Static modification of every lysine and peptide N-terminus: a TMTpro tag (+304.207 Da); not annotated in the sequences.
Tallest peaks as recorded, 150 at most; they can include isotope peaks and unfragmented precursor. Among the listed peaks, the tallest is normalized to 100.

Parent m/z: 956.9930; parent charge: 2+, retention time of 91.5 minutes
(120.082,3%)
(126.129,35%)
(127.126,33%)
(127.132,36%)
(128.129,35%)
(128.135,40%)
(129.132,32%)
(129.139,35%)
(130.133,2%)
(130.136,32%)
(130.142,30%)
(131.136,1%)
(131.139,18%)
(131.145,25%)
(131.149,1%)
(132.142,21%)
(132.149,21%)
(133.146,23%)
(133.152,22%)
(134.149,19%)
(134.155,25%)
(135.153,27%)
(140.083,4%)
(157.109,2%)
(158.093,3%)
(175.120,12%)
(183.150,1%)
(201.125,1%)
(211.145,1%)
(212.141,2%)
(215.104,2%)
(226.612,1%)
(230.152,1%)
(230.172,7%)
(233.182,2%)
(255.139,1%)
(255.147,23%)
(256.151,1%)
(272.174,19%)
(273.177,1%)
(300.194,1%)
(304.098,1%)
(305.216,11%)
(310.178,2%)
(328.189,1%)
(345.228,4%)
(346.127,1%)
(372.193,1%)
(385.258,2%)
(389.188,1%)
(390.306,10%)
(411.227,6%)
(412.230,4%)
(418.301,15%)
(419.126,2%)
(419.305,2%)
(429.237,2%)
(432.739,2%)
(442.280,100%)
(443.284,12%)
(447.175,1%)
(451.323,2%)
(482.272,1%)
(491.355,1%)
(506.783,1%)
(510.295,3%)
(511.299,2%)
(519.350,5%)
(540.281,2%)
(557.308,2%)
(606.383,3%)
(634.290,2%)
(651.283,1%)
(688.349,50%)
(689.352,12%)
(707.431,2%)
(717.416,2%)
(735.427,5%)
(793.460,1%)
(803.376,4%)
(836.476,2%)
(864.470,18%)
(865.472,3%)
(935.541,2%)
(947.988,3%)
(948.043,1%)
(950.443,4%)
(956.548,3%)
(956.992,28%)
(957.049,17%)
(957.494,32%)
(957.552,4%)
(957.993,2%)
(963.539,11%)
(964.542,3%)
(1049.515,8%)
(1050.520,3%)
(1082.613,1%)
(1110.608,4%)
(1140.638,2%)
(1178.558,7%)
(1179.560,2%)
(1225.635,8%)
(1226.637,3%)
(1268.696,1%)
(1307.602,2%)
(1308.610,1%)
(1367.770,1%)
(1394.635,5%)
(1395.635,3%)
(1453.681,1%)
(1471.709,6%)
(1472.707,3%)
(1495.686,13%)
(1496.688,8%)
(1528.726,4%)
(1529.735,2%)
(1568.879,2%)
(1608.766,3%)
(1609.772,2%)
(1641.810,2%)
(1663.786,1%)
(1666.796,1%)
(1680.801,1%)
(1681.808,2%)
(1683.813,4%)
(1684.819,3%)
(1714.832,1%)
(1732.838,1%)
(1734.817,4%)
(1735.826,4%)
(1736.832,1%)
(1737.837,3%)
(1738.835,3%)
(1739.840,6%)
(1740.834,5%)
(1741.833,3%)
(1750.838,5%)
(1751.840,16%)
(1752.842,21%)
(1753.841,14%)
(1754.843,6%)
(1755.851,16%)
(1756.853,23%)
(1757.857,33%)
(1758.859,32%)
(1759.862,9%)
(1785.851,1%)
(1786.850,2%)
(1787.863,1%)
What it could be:
* LTSEEVFDMDGIPR (near certain)
PTMs: only the fixed ones; Formula: C77[13C]7H134N18[15N]2O28S; Intensity explained: 76%; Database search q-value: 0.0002; Protein's organism: Mus musculus
Ion assignments: 120.082 -> imm F, 126.129 -> reporter ion, 127.126 -> reporter ion, 127.132 -> reporter ion, 128.129 -> reporter ion, 128.135 -> reporter ion, 129.132 -> reporter ion, 129.139 -> reporter ion, 130.133 -> reporter ion, 130.136 -> reporter ion, 130.142 -> reporter ion, 131.136 -> reporter ion, 131.139 -> reporter ion, 131.145 -> reporter ion, 131.149 -> reporter ion, 132.142 -> reporter ion, 132.149 -> reporter ion, 133.146 -> reporter ion, 133.152 -> reporter ion, 134.149 -> reporter ion, 134.155 -> reporter ion, 135.153 -> reporter ion, 157.109 -> y1-18, 158.093 -> y1-17, 175.120 -> y1, 183.150 -> int(IP-28), 211.145 -> int(IP), 255.147 -> y2-17, 256.151 -> y2-17 iso1, 272.174 -> y2, 273.177 -> y2 iso1, 304.098 -> int(MDG), 305.216 -> cleaved tag, 346.127 -> int(SEE), 385.258 -> y3, 390.306 -> a1, 418.301 -> b1, 419.126 -> int(DMDG), 419.305 -> b1 iso1, 442.280 -> y4, 443.284 -> y4 iso1, 447.175 -> int(TSEE), 491.355 -> a2, 519.350 -> b2, 540.281 -> y5-17, 557.308 -> y5, 606.383 -> b3, 688.349 -> y6, 689.352 -> y6 iso1, 707.431 -> a4, 717.416 -> b4-18, 735.427 -> b4, 803.376 -> y7, 836.476 -> a5, 864.470 -> b5, 865.472 -> b5 iso1, 935.541 -> a6, 947.988 -> precursor-18^2+, 950.443 -> y8, 956.992 -> precursor^2+, 957.494 -> precursor^2+ iso1, 957.993 -> precursor^2+ iso2, 963.539 -> b6, 964.542 -> b6 iso1, 1049.515 -> y9, 1050.520 -> y9 iso1, 1082.613 -> a7, 1110.608 -> b7, 1178.558 -> y10, 1179.560 -> y10 iso1, 1225.635 -> b8, 1226.637 -> b8 iso1, 1307.602 -> y11, 1308.610 -> y11 iso1, 1394.635 -> y12, 1395.635 -> y12 iso1, 1453.681 -> b10-18, 1471.709 -> b10, 1472.707 -> b10 iso1, 1495.686 -> y13, 1496.688 -> y13 iso1, 1528.726 -> b11, 1529.735 -> b11 iso1, 1641.810 -> b12

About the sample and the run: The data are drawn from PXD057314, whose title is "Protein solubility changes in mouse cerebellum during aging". Sampled organism(s): Mus musculus. The study examines how protein solubility in mouse cerebellum changes with age, profiling soluble and insoluble (insolubilome) tissue fractions. Samples were pooled in one 18-plex TMT set, and each run is one basic pH reverse phase fraction of that pooled mix. The protease used was trypsin. The instrument was Orbitrap Exploris 480, and the fragmentation method was HCD.